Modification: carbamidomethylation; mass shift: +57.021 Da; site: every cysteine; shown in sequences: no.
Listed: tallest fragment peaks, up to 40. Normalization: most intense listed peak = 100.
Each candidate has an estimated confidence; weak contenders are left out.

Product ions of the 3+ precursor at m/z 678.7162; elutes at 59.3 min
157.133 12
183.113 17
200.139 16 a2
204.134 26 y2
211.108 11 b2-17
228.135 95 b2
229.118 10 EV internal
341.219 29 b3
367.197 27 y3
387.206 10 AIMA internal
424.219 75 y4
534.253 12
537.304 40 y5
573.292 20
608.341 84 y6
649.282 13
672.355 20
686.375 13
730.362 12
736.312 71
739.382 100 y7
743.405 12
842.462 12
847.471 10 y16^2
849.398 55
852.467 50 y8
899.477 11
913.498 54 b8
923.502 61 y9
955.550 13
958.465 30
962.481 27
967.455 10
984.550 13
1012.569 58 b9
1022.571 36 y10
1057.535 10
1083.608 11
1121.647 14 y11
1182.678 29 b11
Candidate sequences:
#1 LNIVTDKEVVAIMALGYGK	very high
Calculated monoisotopic mass: 2033.1231 Da
Neutral mass: 2033.127 Da
Stretches of unproven order: L1-N2, V4-E8, G18-K19

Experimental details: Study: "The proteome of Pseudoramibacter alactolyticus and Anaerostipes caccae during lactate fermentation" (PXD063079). The study covers Anaerostipes caccae and Pseudoramibacter alactolyticus. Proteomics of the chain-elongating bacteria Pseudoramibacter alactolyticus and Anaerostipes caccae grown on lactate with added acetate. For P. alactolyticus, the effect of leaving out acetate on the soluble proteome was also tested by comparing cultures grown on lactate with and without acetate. The sample: material: cells; time: mid-exponential phase. Peptides were produced with trypsin as the protease. Precursors were fragmented using HCD; instrument: Q Exactive.